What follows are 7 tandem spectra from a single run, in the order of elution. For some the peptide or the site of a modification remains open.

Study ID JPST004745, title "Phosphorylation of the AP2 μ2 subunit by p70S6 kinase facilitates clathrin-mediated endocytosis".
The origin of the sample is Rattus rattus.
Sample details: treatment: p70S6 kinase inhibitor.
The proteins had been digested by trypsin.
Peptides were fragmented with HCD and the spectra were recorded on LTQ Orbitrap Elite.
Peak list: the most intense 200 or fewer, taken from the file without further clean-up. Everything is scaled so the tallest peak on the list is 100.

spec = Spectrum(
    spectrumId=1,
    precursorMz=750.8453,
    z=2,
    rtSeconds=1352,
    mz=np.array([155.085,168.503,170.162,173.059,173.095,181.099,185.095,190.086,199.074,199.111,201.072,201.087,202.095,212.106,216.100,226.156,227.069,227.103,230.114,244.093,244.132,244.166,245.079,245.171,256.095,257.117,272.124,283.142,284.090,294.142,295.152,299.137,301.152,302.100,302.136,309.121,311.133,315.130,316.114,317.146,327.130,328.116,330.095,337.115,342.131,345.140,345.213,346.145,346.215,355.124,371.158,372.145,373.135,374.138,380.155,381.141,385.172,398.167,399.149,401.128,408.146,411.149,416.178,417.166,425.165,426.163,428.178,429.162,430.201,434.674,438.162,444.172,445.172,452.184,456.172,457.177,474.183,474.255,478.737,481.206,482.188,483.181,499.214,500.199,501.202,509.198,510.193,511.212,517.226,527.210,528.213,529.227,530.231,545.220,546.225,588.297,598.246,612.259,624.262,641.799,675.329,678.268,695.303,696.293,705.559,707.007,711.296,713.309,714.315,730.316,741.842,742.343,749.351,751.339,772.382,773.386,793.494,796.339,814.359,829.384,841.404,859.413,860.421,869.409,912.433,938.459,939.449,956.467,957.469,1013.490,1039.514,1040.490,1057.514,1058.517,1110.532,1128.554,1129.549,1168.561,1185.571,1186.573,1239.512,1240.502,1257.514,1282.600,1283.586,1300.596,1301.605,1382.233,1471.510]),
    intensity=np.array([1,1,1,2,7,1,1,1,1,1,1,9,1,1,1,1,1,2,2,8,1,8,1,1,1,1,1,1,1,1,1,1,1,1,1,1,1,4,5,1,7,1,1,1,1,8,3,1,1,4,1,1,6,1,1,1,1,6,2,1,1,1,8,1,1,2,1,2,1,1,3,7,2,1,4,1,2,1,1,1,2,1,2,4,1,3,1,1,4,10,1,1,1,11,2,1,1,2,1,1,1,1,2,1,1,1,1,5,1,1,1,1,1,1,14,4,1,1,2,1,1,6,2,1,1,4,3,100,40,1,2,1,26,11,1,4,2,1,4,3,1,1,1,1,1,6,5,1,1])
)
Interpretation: AEDGAAPSPSSE[Carbamidomethyl]TPK [0.65]
Neutral mass: 1499.676 Da
Explained peaks: b2 201.087, y2-H2O 226.156, int(DGA) 244.093, y2 244.166, y2 M+1 245.171, int(SPS) 272.124, int(EDG-H2O) 284.090, int(EDG) 302.100, int(DGAA) 315.130, b3 316.114, a4 345.140, y3 345.213, a4 M+1 346.145, y3 M+1 346.215, b4-H2O 355.124, b4 373.135, b4 M+1 374.138, int(E[Carbamidomethyl]TP) 385.172, a5 416.178, b5-H2O 426.163, b5 444.172, b5 M+1 445.172, b7 612.259, y13-H2O²⁺ 641.799, prec-H2O²⁺ 741.842, prec-H2O²⁺ M+1 742.343, b9 796.339, y10-H2O 1039.514, y10-NH3 1040.490, y10 1057.514, y10 M+1 1058.517, y11-H2O 1110.532, y11 1128.554, y11 M+1 1129.549, y12 1185.571, y12 M+1 1186.573, b13-H2O 1239.512, b13 1257.514, y13-H2O 1282.600, y13-NH3 1283.586, y13 1300.596, y13 M+1 1301.605

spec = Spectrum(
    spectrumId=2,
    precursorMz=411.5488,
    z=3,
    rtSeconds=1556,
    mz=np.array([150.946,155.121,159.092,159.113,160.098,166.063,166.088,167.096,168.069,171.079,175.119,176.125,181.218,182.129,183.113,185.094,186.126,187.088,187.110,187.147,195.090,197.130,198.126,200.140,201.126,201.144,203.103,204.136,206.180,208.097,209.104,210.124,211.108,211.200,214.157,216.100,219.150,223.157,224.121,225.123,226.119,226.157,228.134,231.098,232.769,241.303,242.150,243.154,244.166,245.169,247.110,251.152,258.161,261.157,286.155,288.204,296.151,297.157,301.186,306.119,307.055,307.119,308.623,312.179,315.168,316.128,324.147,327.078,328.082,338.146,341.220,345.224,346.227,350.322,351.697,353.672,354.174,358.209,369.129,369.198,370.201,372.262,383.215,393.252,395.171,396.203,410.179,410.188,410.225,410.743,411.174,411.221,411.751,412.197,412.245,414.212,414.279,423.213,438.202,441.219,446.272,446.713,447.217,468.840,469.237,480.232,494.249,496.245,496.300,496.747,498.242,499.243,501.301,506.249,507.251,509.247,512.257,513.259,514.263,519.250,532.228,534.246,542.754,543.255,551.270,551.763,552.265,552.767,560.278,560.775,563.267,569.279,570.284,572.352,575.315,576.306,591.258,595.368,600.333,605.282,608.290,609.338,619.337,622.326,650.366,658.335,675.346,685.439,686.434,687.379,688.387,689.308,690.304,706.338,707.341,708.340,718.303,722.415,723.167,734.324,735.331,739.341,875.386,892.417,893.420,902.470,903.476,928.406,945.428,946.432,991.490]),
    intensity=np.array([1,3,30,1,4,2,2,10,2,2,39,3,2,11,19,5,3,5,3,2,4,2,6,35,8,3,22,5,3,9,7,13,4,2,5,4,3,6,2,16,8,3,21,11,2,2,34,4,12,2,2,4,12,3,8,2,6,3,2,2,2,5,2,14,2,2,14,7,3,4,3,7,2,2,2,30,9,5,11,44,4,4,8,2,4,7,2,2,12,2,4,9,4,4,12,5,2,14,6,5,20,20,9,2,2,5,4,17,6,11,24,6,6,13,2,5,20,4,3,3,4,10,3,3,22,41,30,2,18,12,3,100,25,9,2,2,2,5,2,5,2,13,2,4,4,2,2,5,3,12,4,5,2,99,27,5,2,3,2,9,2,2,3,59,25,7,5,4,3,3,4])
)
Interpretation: IQVWHAEH[Carbamidomethyl]R [0.65] or IQVWHAE[Carbamidomethyl]HR [0.05]
Neutral mass: 1231.625 Da
Explained peaks for the first candidate: immonium W 159.092, y1 175.119, y1 M+1 176.125, int(QV-CO) 200.140, int(QV-CO) M+1 201.144, int(HA) 209.104, a2 214.157, b2-NH3 225.123, int(QV) 228.134, b2 242.150, b2 M+1 243.154, int(VW-CO) 258.161, int(VW) 286.155, int(WH-CO) 296.151, int(WH) 324.147, int(HAE) 338.146, b3 341.220, y5²⁺ 353.672, y5²⁺ M+1 354.174, y2 369.198, y2 M+1 370.201, int(QVW) 414.212, int(VWH) 423.213, y6-NH3²⁺ 438.202, y6²⁺ 446.713, y6²⁺ M+1 447.217, y3-H2O 480.232, int(VWHA) 494.249, y7²⁺ 496.245, y7²⁺ M+1 496.747, y3 498.242, y3 M+1 499.243, int(HAEH[Carbamidomethyl]) 532.228, y4-H2O 551.270, y8-NH3²⁺ 551.763, y8-NH3²⁺ M+1 552.265, y8-NH3²⁺ M+2 552.767, y8²⁺ 560.278, y8²⁺ M+1 560.775, y4 569.279, y4 M+1 570.284, y5-NH3 689.308, y5 706.338, y5 M+1 707.341, y5 M+2 708.340, y6-NH3 875.386, y6 892.417, y6 M+1 893.420, y7 991.490

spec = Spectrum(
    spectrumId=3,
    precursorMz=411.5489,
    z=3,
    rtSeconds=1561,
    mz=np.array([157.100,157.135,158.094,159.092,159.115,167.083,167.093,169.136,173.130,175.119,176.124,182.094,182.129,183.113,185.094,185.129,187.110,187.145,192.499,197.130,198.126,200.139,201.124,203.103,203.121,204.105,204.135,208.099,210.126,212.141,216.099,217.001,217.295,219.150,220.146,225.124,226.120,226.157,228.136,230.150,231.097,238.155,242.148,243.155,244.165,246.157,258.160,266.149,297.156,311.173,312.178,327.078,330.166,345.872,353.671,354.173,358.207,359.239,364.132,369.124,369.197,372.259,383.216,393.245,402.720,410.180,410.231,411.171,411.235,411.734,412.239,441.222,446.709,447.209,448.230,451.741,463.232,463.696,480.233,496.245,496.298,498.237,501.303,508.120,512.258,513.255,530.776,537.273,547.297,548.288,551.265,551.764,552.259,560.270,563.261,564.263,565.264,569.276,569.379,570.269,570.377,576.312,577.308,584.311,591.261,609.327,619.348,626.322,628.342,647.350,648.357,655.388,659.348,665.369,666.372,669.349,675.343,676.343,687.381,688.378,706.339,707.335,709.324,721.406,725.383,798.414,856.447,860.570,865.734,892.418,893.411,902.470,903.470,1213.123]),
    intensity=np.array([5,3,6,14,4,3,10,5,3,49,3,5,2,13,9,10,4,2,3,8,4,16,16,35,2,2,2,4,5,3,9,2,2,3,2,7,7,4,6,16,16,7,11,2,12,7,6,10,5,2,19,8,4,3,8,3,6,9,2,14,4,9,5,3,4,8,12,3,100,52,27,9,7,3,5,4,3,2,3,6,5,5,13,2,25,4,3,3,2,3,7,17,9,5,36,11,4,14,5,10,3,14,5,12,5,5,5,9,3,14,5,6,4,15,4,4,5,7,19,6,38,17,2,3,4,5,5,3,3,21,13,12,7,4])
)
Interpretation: IQVWH[Carbamidomethyl]AEHR [0.70] or IQVWHAE[Carbamidomethyl]HR [0.05]
Neutral mass: 1231.625 Da
Explained peaks for the first candidate: y1-NH3 158.094, immonium W 159.092, y1 175.119, y1 M+1 176.124, b2-NH3 225.124, b2 242.148, b2 M+1 243.155, y2 312.178, y5²⁺ 353.671, y5²⁺ M+1 354.173, y3 441.222, y6²⁺ 446.709, y6²⁺ M+1 447.209, int(VWH[Carbamidomethyl]) 480.233, y7²⁺ 496.245, y4 512.258, y8-H2O²⁺ 551.265, y8-NH3²⁺ 551.764, y8²⁺ 560.270, y5 706.339, y6 892.418

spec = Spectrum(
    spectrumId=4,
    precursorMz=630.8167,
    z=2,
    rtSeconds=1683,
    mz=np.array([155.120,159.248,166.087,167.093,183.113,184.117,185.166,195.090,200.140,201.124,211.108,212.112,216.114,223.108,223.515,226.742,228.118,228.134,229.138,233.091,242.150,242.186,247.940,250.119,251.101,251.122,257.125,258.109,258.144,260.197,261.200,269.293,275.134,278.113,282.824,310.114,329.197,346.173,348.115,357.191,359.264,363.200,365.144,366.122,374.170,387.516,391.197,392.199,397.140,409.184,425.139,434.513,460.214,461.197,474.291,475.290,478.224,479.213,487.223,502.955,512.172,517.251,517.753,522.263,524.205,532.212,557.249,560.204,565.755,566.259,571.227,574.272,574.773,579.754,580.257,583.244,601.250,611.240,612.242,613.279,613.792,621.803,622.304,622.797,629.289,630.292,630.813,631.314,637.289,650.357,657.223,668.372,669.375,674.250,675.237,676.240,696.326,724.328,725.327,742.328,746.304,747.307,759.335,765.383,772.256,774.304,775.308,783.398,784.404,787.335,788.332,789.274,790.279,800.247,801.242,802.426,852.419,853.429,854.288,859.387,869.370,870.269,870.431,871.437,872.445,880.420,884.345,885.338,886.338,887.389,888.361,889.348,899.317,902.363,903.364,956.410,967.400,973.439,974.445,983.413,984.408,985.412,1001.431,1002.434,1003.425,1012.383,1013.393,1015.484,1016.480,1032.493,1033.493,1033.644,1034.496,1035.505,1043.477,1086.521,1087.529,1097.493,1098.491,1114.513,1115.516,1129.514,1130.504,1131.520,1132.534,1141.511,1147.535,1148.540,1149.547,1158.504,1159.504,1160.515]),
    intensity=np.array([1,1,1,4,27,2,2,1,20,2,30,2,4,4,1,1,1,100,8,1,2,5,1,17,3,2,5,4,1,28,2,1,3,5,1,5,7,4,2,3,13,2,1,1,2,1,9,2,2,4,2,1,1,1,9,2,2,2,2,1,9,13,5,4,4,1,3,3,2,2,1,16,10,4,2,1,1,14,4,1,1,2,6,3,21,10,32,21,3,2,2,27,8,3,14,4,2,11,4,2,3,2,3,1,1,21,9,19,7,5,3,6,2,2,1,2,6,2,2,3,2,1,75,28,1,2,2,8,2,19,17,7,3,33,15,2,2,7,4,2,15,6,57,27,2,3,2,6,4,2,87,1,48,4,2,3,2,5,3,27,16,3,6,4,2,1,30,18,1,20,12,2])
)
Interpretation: LNYSDH[Carbamidomethyl]DVIK [0.75]
Neutral mass: 1259.619 Da
Explained peaks: a2 200.140, b2-NH3 211.108, b2-NH3 M+1 212.112, int(YS-CO) 223.108, b2 228.134, b2 M+1 229.138, int(YS-H2O) 233.091, y2-H2O 242.186, int(NY-CO) 250.119, int(YS) 251.101, int(NY-CO) M+1 251.122, y2 260.197, y2 M+1 261.200, int(NY) 278.113, int(DH[Carbamidomethyl]) 310.114, y3 359.264, a3 363.200, int(NYS) 365.144, b3-NH3 374.170, b3 391.197, b3 M+1 392.199, int(H[Carbamidomethyl]DV) 409.184, int(DH[Carbamidomethyl]D) 425.139, b4-H2O 460.214, y4 474.291, b4 478.224, int(SDH[Carbamidomethyl]D) 512.172, y8²⁺ 517.251, y8²⁺ M+1 517.753, int(H[Carbamidomethyl]DVI) 522.263, int(DH[Carbamidomethyl]DV) 524.205, y9-NH3²⁺ 565.755, y9-NH3²⁺ M+1 566.259, y9²⁺ 574.272, y9²⁺ M+1 574.773, prec-H2O²⁺ 621.803, prec-NH3²⁺ 622.304, prec²⁺ 630.813, prec²⁺ M+1 631.314, y5-H2O 650.357, y5 668.372, y5 M+1 669.375, y6-H2O 765.383, y6 783.398, y6 M+1 784.404, b6 787.335, b6 M+1 788.332, y7-H2O 852.419, y7-H2O M+1 853.429, y7 870.431, y7 M+1 871.437, y7 M+2 872.445, b7-H2O 884.345, b7-NH3 885.338, b7-NH3 M+1 886.338, b7 902.363, b7 M+1 903.364, a8 973.439, a8 M+1 974.445, b8-H2O 983.413, b8-NH3 984.408, b8-NH3 M+1 985.412, b8 1001.431, b8 M+1 1002.434, y8-H2O 1015.484, y8-H2O M+1 1016.480, y8 1033.493, y8 M+1 1034.496, y8 M+2 1035.505, a9 1086.521, a9 M+1 1087.529, b9-NH3 1097.493, b9-NH3 M+1 1098.491, b9 1114.513, b9 M+1 1115.516, y9-NH3 1130.504, y9 1147.535, y9 M+1 1148.540, y9 M+2 1149.547

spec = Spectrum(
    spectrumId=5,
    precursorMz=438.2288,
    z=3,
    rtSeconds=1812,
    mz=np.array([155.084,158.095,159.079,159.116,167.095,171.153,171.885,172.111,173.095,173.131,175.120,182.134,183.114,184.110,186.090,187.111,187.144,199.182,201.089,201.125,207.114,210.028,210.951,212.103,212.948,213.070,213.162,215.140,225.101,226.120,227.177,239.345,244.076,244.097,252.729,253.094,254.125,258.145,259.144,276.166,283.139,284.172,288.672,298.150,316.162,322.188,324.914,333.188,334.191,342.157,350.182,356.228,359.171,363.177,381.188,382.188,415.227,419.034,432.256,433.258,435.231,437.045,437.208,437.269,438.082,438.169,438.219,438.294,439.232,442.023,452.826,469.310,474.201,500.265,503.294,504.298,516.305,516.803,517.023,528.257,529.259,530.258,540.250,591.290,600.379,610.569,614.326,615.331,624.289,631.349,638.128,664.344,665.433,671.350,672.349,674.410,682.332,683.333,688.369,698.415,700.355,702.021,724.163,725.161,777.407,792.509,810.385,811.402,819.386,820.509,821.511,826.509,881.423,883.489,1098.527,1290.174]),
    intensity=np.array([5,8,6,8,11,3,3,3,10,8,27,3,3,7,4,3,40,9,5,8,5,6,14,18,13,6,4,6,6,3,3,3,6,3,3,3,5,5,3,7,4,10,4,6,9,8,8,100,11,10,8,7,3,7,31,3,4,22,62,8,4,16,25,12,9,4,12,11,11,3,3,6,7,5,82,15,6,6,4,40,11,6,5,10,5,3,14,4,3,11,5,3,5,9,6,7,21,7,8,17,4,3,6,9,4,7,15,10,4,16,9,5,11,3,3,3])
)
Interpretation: [Carbamidomethyl]-SVHFPGQAVGTR [0.50] or SVH[Carbamidomethyl]FPGQAVGTR [0.35]
Neutral mass: 1311.665 Da
Explained peaks for the first candidate: y1-NH3 158.095, y3²⁺ 167.095, y1 175.120, b2-H2O 226.120, int(VGT) 258.145, y2-NH3 259.144, y2 276.166, int(PGQ) 283.139, y3-NH3 316.162, y3 333.188, y3 M+1 334.191, b3-H2O 363.177, b3 381.188, int(HFP) 382.188, y4-NH3 415.227, y4 432.256, y4 M+1 433.258, a4 500.265, y5 503.294, y5 M+1 504.298, b4 528.257, b4 M+1 529.259, b4 M+2 530.258, y6-NH3 614.326, y6-NH3 M+1 615.331, y6 631.349, y7-NH3 671.350, y7-NH3 M+1 672.349, b6 682.332, b6 M+1 683.333, y7 688.369, b7 810.385, b8 881.423

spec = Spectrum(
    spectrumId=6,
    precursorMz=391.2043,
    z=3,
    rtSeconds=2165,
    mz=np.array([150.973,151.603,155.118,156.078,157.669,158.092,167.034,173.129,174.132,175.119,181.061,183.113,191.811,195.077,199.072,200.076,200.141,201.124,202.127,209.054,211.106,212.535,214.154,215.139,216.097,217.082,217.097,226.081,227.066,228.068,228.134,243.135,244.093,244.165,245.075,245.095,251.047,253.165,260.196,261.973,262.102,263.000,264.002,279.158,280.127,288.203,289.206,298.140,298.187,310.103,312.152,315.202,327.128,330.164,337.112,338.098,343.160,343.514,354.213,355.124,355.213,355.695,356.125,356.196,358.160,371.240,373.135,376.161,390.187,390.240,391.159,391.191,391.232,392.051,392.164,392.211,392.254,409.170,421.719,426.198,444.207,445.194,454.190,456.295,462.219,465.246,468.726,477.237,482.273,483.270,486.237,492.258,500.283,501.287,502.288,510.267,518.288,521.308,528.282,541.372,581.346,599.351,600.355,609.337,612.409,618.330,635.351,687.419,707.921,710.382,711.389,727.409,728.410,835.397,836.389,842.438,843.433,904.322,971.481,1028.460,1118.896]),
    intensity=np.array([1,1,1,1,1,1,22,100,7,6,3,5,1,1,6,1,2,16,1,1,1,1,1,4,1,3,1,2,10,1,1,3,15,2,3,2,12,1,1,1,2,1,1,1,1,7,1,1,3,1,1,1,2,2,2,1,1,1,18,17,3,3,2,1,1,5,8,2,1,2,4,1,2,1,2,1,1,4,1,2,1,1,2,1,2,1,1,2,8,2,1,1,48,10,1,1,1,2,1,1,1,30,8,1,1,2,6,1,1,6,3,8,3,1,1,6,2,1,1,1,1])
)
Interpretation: SLEDQVET[Dehydrated]LR [0.85]
Calculated monoisotopic mass: 1170.5881 Da
Intensity explained: 75%
Cleavages seen: 8 of 9
Neutral mass: 1170.591 Da
Explained peaks: y1-NH3 158.092, a2 173.129, a2 M+1 174.132, y1 175.119, b2-H2O 183.113, int(QV-CO) 200.141, b2 201.124, b2 M+1 202.127, int(LE-CO) 215.139, int(DQ-CO) 216.097, int(ED-CO) 217.082, int(ED-H2O) 227.066, int(ED-H2O) M+1 228.068, int(QV) 228.134, int(LE) 243.135, int(DQ) 244.093, int(ED) 245.075, int(DQ) M+1 245.095, y2 288.203, y2 M+1 289.206, b3-H2O 312.152, b3 330.164, int(DQV) 343.160, y3-NH3 354.213, int(EDQ-H2O) 355.124, y6-NH3²⁺ 355.695, int(EDQ-H2O) M+1 356.125, y6-NH3²⁺ M+1 356.196, int(LED) 358.160, y3 371.240, int(EDQ) 373.135, y7²⁺ 421.719, b4 445.194, y8-H2O²⁺ 477.237, y4-H2O 482.273, y4 500.283, y4 M+1 501.287, y4 M+2 502.288, y5-H2O 581.346, y5 599.351, y5 M+1 600.355, y6-NH3 710.382, y6-NH3 M+1 711.389, y6 727.409, y6 M+1 728.410, y7 842.438, y7 M+1 843.433, y8 971.481

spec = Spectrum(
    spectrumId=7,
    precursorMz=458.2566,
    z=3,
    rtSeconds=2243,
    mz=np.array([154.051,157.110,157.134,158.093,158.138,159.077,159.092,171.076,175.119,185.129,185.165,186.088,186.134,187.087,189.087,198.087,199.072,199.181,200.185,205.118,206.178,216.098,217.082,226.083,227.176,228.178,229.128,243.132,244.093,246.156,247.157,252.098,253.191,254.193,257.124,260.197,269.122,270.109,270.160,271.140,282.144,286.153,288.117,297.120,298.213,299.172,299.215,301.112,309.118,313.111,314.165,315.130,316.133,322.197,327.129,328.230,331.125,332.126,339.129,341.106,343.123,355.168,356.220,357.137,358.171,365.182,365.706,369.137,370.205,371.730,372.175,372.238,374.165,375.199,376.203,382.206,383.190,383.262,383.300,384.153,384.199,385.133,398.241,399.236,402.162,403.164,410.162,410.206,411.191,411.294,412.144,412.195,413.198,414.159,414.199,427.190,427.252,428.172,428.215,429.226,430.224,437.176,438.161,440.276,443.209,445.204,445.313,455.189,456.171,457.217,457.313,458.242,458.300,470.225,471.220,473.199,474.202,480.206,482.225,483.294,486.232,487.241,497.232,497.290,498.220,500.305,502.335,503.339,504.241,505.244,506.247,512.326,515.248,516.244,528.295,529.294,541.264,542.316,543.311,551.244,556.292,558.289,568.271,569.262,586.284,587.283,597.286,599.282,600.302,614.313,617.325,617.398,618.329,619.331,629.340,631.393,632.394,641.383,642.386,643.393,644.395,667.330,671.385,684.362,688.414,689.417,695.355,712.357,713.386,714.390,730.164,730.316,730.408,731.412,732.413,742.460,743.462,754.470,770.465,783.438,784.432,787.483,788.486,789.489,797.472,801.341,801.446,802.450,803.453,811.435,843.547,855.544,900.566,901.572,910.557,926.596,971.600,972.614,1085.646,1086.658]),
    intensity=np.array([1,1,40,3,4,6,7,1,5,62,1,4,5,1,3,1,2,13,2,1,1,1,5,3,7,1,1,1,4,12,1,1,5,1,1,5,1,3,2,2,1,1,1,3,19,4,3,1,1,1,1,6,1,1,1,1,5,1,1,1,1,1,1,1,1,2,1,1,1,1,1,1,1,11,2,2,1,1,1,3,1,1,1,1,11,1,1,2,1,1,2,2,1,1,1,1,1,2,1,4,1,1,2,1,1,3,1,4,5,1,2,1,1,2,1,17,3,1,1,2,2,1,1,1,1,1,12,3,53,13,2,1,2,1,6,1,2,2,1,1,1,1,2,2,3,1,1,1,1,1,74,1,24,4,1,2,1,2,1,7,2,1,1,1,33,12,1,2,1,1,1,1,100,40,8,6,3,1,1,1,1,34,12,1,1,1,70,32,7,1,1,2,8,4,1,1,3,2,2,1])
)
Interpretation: ASENAIVWK[Glutaryl]IK [0.90]
Calculated monoisotopic mass: 1371.7398 Da
Intensity explained: 20%
Cleavages seen: 8 of 10
Neutral mass: 1371.748 Da
Explained peaks: b2 159.077, immonium W 159.092, y2 260.197, b3-H2O 270.109, b3 288.117, b4-H2O 384.153, b4-NH3 385.133, b4 402.162, b4 M+1 403.164, a5 445.204, b5-H2O 455.189, b5-NH3 456.171, b5 473.199, b5 M+1 474.202, y3 502.335, y3 M+1 503.339, a6 558.289, b6-H2O 568.271, b6-NH3 569.262, b6 586.284, b6 M+1 587.283, y4-NH3 671.385, y4 688.414, y4 M+1 689.417, y5 787.483, y5 M+1 788.486, y5 M+2 789.489, y6 900.566, y6 M+1 901.572, y7 971.600, y8 1085.646, y8 M+1 1086.658